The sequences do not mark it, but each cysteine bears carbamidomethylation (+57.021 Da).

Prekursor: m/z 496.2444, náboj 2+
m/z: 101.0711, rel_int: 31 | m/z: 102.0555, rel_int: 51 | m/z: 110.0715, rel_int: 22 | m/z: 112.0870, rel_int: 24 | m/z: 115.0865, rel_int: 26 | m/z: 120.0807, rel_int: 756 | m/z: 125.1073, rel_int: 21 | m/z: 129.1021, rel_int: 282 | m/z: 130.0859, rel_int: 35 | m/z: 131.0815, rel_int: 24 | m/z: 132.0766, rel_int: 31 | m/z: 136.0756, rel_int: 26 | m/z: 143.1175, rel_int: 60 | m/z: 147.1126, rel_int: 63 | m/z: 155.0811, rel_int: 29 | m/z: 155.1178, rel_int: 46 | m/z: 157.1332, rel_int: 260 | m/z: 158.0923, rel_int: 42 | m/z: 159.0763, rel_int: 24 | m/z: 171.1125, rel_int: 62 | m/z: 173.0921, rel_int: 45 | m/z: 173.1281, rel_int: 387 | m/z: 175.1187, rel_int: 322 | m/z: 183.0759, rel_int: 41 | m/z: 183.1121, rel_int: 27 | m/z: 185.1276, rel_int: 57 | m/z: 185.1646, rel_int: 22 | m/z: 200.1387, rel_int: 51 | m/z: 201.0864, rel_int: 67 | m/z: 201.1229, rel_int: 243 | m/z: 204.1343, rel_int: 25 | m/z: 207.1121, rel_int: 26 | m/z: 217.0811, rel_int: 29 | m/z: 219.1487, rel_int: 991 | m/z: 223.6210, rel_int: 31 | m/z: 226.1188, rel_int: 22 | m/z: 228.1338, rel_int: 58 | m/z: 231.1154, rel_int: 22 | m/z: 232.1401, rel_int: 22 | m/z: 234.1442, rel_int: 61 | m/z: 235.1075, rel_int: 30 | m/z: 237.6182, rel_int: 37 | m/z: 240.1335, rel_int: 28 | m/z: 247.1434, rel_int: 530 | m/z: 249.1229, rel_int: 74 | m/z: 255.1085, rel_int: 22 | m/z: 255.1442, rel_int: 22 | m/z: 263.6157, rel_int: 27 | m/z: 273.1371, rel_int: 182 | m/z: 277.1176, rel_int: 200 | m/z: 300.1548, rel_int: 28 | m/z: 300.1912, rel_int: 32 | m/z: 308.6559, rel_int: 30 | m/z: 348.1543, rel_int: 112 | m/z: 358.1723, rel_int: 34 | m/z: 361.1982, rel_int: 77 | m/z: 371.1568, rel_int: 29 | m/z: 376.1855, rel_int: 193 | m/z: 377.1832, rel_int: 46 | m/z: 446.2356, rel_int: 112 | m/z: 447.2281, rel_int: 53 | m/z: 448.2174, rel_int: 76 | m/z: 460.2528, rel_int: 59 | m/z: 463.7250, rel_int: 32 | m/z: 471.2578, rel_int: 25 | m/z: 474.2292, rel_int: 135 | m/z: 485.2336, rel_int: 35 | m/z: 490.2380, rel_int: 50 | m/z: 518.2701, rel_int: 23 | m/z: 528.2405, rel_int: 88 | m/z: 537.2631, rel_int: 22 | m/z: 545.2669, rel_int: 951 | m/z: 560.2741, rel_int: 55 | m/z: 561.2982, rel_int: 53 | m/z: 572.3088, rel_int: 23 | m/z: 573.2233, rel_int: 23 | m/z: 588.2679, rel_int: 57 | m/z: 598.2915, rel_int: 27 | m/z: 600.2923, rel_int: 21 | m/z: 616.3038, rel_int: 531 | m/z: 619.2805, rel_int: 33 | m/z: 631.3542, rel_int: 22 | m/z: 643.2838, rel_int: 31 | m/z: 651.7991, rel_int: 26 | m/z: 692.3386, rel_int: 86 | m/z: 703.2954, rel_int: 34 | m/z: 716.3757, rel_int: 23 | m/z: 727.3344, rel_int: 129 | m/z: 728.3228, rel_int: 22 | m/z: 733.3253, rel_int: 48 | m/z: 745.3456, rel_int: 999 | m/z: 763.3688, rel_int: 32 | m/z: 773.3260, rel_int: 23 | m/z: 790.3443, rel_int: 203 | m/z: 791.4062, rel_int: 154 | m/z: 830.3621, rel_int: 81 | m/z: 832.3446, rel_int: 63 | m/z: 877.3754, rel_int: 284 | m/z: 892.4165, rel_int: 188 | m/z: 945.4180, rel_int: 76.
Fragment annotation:
175.1187	y1
448.2174	y4
545.2669	y5
273.1371	y5++
616.3038	y6
308.6559	y6++
745.3456	y7
892.4165	y8
247.1434	b2
376.1855	b3
447.2281	b4
158.0923	y1-NH3
528.2405	y5-NH3
598.2915	y6-H2O
727.3344	y7-H2O
728.3228	y7-NH3
358.1723	b3-H2O
219.1487	a2
155.0811	int. PG
173.0921	int. EA-CO
183.0759	int. EA-H2O
201.0864	int. EA
217.0811	int. SE
226.1188	int. APG
249.1229	int. FE-CO
277.1176	int. FE
348.1543	int. FEA
371.1568	int. PGSE
102.0555	imm(E)
112.0870	imm(R-NH3)
120.0807	imm(F)
Ranked matches:
- VFEAPGSER (confident)
Precursor mass error: -2.8 ppm
Bond coverage: 6 of 8
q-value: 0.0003
Source protein: monodehydroascorbate reductase (NADH) (Mp_7g06510, A0AAF6BWS7)
Precursor neutral mass: 990.474 Da
Order not shown by the fragments: G6-E8

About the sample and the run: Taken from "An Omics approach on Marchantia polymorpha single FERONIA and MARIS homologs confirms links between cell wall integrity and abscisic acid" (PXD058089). The sample originates from Marchantia polymorpha. Protein cleavage by trypsin. The peptide ions were fragmented by HCD; the mass spectrometer was Q Exactive Plus.